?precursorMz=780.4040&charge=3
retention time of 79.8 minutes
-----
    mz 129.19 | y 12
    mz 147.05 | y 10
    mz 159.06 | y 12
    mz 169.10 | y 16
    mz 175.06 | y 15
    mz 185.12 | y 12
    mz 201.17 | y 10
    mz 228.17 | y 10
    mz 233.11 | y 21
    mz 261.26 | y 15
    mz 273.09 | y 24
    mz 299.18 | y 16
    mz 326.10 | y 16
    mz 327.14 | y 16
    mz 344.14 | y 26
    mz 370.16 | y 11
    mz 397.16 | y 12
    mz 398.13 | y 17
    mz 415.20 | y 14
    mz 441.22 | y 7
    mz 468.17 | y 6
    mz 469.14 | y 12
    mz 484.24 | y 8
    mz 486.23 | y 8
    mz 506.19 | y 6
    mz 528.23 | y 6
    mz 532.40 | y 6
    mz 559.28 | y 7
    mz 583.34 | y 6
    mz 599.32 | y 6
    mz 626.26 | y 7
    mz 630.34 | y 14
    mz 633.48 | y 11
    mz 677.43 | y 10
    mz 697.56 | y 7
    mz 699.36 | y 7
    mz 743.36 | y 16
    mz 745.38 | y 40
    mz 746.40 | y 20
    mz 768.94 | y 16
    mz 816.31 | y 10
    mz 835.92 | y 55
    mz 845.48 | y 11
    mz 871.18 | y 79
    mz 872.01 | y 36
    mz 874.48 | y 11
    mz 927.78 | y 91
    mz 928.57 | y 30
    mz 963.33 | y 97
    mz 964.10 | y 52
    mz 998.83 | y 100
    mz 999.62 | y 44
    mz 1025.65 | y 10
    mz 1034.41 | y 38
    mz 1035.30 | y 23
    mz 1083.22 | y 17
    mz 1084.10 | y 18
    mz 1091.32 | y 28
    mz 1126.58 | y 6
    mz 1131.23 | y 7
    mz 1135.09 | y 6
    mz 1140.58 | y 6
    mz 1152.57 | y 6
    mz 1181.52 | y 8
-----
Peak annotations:
175.06  y1
745.38  y6
697.56  y12^2
835.92  y14^2
871.18  y15^2
927.78  y16^2
963.33  y17^2
998.83  y18^2
1034.41  y19^2
1091.32  y20^2
159.06  b2
273.09  b3
344.14  b4
415.20  b5
486.23  b6
599.32  b7
1083.22  b21^2
528.23  y4-NH3
326.10  b4-H2O
397.16  b5-H2O
398.13  b5-NH3
468.17  b6-H2O
469.14  b6-NH3
746.40  y6 isotope
Sequences that fit: {"ASNAAAIALYESLGFN[Deamidated]EATIRR": "strong"}
Backbone bonds with an ion: 10 of 21; Order taken from the database: A1-S2, L9-Y10, E11-N16, E17-R21

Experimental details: Digestion: trypsin. Data were collected with HCD fragmentation on Orbitrap Fusion. Fragment masses are of low resolution, good to about 0.5 m/z.